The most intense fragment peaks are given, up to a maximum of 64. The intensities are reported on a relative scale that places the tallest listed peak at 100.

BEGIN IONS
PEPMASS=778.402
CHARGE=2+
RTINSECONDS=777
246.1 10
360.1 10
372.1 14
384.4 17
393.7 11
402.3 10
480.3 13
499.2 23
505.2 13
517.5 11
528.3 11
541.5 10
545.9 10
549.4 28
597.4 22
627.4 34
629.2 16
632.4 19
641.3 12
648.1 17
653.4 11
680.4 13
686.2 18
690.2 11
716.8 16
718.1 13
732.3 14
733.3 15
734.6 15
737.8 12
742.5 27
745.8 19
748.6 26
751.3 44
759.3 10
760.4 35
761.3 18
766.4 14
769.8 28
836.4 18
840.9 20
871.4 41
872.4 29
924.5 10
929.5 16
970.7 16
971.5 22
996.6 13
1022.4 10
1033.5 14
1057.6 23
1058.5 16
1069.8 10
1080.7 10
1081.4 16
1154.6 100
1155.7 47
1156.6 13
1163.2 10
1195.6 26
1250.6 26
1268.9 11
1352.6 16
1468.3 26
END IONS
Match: VSTNPSVEDEPLLR
Confidence in the match: secure, 99%
Monoisotopic mass: 1554.7890 Da
Bond coverage: 6 of 13
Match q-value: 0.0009
Residues whose order the peaks leave open: V1-N4, E10-R14
Assignments: 627.4 [y5], 742.5 [y6], 871.4 [y7], 970.7 [y8], 1057.6 [y9], 1154.6 [y10], 402.3 [b4], 499.2 [b5], 929.5 [b9], 480.3 [y4-H2O], 1250.6 [b12-H2O or y11-H2O], 1268.9 [y11 or b12], 769.8 [parent-H2O^2+], 872.4 [y7 isotope]

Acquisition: Proteins were proteolysed with trypsin. Instrument = LTQ Orbitrap Elite. The fragment scans are low resolution (about ±0.5 m/z).